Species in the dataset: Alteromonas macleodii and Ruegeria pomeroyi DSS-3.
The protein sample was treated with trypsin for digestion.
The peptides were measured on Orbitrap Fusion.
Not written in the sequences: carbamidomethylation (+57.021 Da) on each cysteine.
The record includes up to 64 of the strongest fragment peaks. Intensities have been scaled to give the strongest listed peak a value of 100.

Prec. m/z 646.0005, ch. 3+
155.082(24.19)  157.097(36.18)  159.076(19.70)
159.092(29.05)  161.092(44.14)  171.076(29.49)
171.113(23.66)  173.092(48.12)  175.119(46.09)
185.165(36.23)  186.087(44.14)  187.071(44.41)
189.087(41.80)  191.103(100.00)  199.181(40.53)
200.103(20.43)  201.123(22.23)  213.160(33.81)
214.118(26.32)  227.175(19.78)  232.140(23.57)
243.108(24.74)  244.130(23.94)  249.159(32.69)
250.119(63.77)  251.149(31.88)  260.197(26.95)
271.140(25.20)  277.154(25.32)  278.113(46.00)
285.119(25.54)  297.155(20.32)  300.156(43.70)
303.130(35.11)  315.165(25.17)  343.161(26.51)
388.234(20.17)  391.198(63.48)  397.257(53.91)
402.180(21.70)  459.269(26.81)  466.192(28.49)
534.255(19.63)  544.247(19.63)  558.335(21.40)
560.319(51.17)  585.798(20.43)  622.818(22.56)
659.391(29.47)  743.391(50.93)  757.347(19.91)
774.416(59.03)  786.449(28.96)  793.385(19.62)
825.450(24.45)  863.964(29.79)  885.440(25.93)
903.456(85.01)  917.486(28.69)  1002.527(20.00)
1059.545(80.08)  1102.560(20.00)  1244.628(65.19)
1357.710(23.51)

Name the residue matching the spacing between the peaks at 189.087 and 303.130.
Delta = 114.043; match: asparagine (N) (residue mass 114.043).

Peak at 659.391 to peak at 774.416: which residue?
Difference 115.025, in line with aspartate (D) (residue mass 115.027).

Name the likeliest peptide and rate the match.
STNYLLGQGVEDVYHLK
Reliability: confident, 99%

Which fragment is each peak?
y7 (903.46), y9 (1059.55), y11 (1244.63), internal-NYL (391.20), y6 (774.42), y3 (397.26), y4 (560.32), a2 (161.09), b2 (189.09), b3 (303.13), b2-H2O (171.08), y5 (659.39), b4 (466.19), y2 (260.20), y7-H2O (885.44), b3-H2O (285.12), internal-GQG (243.11), y12 (1357.71), y11++ (622.82), y10-NH3++ (585.80), y8 (1002.53)

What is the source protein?
tRNA uridine(34) hydroxylase (trhO, Q5LWN8, Ruegeria pomeroyi), residues 184 to 200.

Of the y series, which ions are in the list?
y2, y3, y4, y5, y6, y7, y8, y9, y11 and y12.